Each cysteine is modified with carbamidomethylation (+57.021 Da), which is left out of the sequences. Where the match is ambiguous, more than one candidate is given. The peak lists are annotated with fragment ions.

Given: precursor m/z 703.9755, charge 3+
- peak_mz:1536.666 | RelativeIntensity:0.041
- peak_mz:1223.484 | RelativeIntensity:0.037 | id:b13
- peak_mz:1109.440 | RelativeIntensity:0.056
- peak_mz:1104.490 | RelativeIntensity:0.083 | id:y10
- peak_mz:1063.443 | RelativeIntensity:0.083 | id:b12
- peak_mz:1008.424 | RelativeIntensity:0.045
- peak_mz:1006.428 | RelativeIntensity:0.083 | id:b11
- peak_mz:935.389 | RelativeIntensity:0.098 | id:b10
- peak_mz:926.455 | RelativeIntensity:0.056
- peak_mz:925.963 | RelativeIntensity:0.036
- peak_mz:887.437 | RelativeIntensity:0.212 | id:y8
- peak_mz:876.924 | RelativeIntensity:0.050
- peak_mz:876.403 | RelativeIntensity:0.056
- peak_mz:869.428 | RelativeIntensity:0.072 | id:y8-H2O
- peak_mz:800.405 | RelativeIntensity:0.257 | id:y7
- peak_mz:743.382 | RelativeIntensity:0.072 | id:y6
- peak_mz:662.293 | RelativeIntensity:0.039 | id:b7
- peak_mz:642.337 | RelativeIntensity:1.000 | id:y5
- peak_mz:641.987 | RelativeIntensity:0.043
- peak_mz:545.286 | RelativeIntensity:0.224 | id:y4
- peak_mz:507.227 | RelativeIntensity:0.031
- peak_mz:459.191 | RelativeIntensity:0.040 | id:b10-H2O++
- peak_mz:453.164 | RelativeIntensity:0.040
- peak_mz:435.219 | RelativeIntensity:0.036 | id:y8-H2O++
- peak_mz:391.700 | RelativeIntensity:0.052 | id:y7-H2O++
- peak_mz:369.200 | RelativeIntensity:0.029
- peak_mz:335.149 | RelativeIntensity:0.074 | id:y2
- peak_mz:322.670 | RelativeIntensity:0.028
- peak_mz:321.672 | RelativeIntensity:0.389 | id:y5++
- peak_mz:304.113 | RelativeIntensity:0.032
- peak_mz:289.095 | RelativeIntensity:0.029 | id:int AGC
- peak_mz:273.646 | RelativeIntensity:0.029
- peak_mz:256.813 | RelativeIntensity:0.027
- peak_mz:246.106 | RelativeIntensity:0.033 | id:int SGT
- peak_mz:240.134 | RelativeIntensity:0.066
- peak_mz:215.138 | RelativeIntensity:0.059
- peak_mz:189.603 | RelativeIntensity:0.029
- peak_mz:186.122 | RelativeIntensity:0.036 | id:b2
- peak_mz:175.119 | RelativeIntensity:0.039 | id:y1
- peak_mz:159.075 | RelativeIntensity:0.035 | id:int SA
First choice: GKGNSSMDSAAGCSGTPPICR
Confidence: firm, 99%
Runners-up: none found
Formula: C81H136N28O32S3
Monoisotopic mass: 2108.9038 Da
Explained intensity: 80%
Bonds covered: 12 of 20
From protein: Neurofibromin (NF1, P21359)
Protein's organism: Homo sapiens
Neutral mass: 2108.905 Da
Order not fixed by the main ion series: G1-K2, G3-M7, D8-A10, P18-I19

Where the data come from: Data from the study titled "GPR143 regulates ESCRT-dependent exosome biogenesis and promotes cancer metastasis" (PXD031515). Sampled organism(s): Homo sapiens. These spectra were measured on Q Exactive.